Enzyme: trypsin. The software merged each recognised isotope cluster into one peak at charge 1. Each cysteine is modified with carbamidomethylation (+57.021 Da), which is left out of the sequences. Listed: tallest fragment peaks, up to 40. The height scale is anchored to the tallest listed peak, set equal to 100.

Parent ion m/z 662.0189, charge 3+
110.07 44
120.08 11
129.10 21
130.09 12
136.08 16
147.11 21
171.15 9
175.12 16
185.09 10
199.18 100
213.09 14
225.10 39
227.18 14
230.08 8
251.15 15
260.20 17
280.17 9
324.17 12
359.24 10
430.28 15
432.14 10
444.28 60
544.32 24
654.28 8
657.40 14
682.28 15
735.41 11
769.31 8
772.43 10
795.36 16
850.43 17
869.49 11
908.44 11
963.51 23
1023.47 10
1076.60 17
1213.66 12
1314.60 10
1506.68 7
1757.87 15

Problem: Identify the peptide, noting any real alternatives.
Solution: LIDNSDLHLLDYQPSLK, 0.99

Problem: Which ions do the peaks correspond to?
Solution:
* 110.07 = imm. H
* 129.10 = y1-H2O+
* 130.09 = y1-NH3+
* 136.08 = imm. Y
* 147.11 = y1+
* 185.09 = internal PS
* 199.18 = a2+
* 227.18 = b2+
* 230.08 = internal DN
* 251.15 = internal LH
* 260.20 = y2+
* 432.14 = internal DNSD
* 444.28 = y4+
* 735.41 = y6+
* 850.43 = y7+
* 963.51 = y8+
* 1076.60 = y9+
* 1213.66 = y10+
* 1757.87 = y15+

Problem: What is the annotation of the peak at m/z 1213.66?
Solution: The peak at m/z 1213.66 comes from y10+, that is, the last 10 residues (HLLDYQPSLK), charge 1+.